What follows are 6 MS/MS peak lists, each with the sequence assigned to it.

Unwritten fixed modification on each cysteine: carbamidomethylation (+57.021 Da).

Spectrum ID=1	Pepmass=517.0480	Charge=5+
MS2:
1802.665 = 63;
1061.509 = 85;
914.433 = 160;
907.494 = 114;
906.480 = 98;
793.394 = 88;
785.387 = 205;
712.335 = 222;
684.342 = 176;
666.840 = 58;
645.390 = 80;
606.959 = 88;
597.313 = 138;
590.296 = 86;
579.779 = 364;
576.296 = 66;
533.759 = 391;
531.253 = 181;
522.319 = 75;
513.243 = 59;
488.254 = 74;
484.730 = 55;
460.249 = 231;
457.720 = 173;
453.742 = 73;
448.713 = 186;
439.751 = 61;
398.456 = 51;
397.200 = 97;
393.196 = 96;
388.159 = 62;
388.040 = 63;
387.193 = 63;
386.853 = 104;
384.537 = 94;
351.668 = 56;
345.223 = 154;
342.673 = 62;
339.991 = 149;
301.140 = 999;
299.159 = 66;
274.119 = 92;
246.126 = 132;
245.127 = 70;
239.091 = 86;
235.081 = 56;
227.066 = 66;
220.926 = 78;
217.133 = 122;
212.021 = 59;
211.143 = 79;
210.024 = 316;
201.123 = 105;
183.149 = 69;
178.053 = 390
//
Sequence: VGN[+0.9840]DRHLICIEDPFETSHDLGR (prob. 0.90)
Fragment matches: 533.759: b9²⁺ | 579.779: y10²⁺ | 460.249: y4 | 712.335: b12²⁺ | 785.387: y7 | 448.713: y8-H2O²⁺ | 531.253: y9²⁺ | 684.342: y6 | 457.720: y8²⁺ | 914.433: y8 | 345.223: y3 | 597.313: y5 | 246.126: internal-IC-CO | 217.133: internal-PF-CO | 386.853: y10³⁺ | 906.480: b8 | 397.200: b7²⁺ | 393.196: y7²⁺ | 274.119: internal-IC | 793.394: b7 | 590.296: b10²⁺ | 1061.509: y9 | 453.742: b8²⁺ | 245.127: internal-PF | 299.159: y5²⁺ | 342.673: y6²⁺

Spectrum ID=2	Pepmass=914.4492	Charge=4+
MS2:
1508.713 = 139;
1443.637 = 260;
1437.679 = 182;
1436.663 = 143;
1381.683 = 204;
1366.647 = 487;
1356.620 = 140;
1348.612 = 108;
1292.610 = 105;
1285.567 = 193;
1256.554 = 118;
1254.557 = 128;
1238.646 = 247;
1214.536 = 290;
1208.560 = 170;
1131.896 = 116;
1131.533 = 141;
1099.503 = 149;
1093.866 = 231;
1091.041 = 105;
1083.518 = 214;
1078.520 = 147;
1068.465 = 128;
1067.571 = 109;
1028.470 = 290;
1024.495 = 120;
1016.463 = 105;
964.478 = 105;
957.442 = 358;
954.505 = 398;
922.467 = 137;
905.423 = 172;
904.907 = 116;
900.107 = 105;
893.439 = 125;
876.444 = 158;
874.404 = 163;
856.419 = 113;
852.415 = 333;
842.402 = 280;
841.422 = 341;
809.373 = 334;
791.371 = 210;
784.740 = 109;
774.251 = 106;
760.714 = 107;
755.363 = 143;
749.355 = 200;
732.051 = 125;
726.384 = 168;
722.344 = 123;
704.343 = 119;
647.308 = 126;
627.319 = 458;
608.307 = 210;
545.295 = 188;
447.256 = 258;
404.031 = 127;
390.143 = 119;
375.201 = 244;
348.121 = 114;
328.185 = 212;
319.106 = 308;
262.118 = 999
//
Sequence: FNLSQQIDHPGPPKGASLHSVSAADAADSFSM[+15.9949]LNK via the M+1 peak (prob. 0.90)
Fragment matches: 262.118: b2 | 957.442: y8 | 852.415: b25³⁺ | 1028.470: y9 | 1214.536: y11 | 842.402: y7 | 1443.637: y14 | 375.201: b3 | 1093.866: y32³⁺ | 1083.518: b9 | 608.307: y5 | 1285.567: y12 | 1099.503: y10 | 755.363: y6 | 1356.620: y13 | 893.439: y8-CH4SO | 1292.610: y13-CH4SO

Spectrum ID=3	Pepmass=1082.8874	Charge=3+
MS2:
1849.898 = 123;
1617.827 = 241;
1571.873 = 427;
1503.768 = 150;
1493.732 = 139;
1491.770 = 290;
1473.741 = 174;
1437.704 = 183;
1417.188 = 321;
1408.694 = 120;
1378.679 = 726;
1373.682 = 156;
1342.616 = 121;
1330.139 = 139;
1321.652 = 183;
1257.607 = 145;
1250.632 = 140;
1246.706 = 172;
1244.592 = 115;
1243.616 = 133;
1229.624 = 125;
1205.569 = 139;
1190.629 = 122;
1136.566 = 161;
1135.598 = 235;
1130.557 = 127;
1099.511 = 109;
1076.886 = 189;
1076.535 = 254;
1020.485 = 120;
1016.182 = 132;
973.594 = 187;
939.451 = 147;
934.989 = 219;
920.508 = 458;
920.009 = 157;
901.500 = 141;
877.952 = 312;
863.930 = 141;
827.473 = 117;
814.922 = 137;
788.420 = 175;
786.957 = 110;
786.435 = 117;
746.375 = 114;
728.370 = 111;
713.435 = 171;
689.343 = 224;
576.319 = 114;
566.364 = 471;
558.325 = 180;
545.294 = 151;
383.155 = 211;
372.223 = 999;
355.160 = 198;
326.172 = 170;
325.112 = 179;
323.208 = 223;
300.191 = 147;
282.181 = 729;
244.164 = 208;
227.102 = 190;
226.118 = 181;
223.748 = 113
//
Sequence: VTVISSSSTKAEEAINHLGADSFLVTTDPQK via the M+1 peak (prob. 0.99)
Fragment matches: 372.223: y3 | 282.181: b3-H2O | 1378.679: y13 | 1417.188: y27²⁺ | 877.952: b17²⁺ | 1491.770: y14 | 1076.535: precursor-H2O³⁺ | 1617.827: b16 | 1135.598: y10 | 689.343: y6 | 1076.886: precursor-NH3³⁺ | 1437.704: b28²⁺ | 1321.652: y12 | 226.118: internal-PQ | 788.420: y7 | 1473.741: y28²⁺ | 1373.682: y26²⁺ | 1503.768: b15 | 300.191: b3 | 901.500: y8 | 1250.632: y11 | 1330.139: y25²⁺ | 814.922: y15²⁺ | 1229.624: b24²⁺ | 1190.629: b12 | 1408.694: y27-NH3²⁺ | 746.375: y14²⁺

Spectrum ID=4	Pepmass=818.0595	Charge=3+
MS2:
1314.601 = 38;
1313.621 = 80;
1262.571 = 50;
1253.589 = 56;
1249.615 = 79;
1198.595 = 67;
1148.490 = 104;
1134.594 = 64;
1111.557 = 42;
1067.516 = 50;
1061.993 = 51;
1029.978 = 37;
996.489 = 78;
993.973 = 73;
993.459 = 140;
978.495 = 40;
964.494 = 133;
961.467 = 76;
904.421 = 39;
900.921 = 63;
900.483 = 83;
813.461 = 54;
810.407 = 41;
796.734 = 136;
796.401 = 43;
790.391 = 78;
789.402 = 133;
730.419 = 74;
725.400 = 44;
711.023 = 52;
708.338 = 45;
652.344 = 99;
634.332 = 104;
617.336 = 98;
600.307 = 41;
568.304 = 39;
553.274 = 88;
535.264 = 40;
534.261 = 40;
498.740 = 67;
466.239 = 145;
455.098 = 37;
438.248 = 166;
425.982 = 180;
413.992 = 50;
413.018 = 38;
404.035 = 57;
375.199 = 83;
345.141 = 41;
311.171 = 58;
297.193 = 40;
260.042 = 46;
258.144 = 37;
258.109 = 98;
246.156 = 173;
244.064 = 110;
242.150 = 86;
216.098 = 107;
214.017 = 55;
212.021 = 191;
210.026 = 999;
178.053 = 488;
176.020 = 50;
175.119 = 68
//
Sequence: GASLHSVSAADAADSFSM[+15.9949]LNKEAR via the M+1 peak (prob. 0.99)
Fragment matches: 246.156: y2 | 438.248: a5 | 466.239: b5 | 993.459: y19²⁺ | 964.494: y8 | 216.098: b3 | 634.332: b7-H2O | 652.344: b7 | 617.336: y5 | 258.109: internal-AAD | 553.274: b6 | 375.199: y3 | 1313.621: y11 | 1249.615: y11-CH4SO | 996.489: b11 | 961.467: y19-CH4SO²⁺ | 730.419: y6 | 175.119: y1 | 498.740: b11²⁺ | 1198.595: y10 | 1134.594: y10-CH4SO | 311.171: b4-H2O | 1253.589: b14 | 813.461: y7-CH4SO | 1061.993: y20²⁺ | 1067.516: b12 | 1111.557: y9 | 345.141: internal-SAAD | 600.307: y5-NH3 | 810.407: b9 | 535.264: b6-H2O | 534.261: b12²⁺ | 1029.978: b21-H2O²⁺ | 258.144: internal-VSA

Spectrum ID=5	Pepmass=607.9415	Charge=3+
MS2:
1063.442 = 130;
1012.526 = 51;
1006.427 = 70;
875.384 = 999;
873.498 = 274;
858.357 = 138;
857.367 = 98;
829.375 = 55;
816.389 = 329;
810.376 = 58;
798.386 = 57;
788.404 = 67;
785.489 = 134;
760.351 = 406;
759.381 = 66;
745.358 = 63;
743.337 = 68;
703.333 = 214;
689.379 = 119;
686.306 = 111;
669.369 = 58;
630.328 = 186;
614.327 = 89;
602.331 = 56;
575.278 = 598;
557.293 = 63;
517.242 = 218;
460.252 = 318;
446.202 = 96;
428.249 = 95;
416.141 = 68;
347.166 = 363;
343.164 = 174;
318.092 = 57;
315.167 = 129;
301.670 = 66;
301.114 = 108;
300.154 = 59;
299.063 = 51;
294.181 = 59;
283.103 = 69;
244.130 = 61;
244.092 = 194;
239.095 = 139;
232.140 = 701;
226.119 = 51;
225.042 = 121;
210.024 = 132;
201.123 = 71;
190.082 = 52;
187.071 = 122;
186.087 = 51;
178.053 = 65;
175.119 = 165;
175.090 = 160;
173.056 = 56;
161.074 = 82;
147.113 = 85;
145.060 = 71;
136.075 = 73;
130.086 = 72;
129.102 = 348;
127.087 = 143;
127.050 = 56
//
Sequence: AMKDAIEGMN[+0.9840]GQDLDGR (prob. 0.99)
Fragment matches: 875.384: y8 | 232.140: y2 | 575.278: y5 | 760.351: y7 | 347.166: y3 | 816.389: b8 | 460.252: y4 | 517.242: b5 | 703.333: y6 | 244.092: internal-QD | 630.328: b6 | 343.164: y6-H2O²⁺ | 175.119: y1 | 175.090: a2 | 858.357: y8-NH3 | 1063.442: y10 | 315.167: internal-KDA | 187.071: internal-DA | 686.306: y6-NH3 | 301.114: internal-N[+0.9840]GQ | 857.367: y8-H2O | 446.202: b4 | 428.249: internal-KDAI | 145.060: internal-N[+0.9840]G-CO | 1006.427: y9 | 743.337: y7-NH3 | 416.141: internal-N[+0.9840]GQD | 759.381: b7 | 244.130: internal-KD | 300.154: internal-DAI | 810.376: y15²⁺ | 798.386: b8-H2O | 602.331: a6 | 173.056: internal-N[+0.9840]G | 186.087: internal-GQ

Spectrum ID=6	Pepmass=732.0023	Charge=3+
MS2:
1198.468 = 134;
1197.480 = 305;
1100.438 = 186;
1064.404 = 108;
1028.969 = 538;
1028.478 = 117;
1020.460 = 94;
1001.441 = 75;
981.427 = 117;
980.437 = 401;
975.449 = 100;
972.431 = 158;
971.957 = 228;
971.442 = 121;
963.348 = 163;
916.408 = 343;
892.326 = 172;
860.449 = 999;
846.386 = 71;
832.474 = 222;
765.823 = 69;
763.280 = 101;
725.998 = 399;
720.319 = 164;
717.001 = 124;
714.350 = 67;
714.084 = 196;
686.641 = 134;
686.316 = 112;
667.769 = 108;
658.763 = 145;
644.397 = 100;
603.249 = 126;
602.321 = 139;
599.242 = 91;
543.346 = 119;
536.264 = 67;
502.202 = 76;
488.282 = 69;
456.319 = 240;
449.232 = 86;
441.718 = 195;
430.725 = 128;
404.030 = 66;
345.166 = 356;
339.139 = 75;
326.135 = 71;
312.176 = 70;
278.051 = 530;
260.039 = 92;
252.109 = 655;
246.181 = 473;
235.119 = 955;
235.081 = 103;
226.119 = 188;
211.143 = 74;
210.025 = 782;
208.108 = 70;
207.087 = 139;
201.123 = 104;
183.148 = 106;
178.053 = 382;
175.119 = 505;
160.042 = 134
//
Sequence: HPQSTLSNSNMDPNLSHHR with a sodium ion in place of a proton (+21.982 Da); the site is not settled (prob. 0.90)
Fragment matches: 860.449: y7 | 235.119: b2 | 1028.969: y18²⁺ | 175.119: y1 | 980.437: y17²⁺ | 725.998: precursor-H2O³⁺ | 345.166: b3-H2O | 916.408: y16²⁺ | 226.119: internal-PQ | 658.763: b12-H2O²⁺ | 430.725: y7²⁺ | 971.442: y17-H2O²⁺ | 667.769: b12²⁺ | 201.123: internal-LS | 1020.460: y18-NH3²⁺ | 449.232: y3 | 1001.441: b18-H2O²⁺ | 312.176: y2 | 765.823: y13²⁺ | 536.264: y4

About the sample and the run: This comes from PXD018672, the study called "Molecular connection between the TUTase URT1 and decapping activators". The specimen is from Arabidopsis thaliana. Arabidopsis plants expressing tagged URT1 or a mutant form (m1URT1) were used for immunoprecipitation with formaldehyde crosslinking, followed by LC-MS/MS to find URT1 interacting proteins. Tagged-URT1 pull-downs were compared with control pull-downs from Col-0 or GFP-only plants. Digestion protease: trypsin.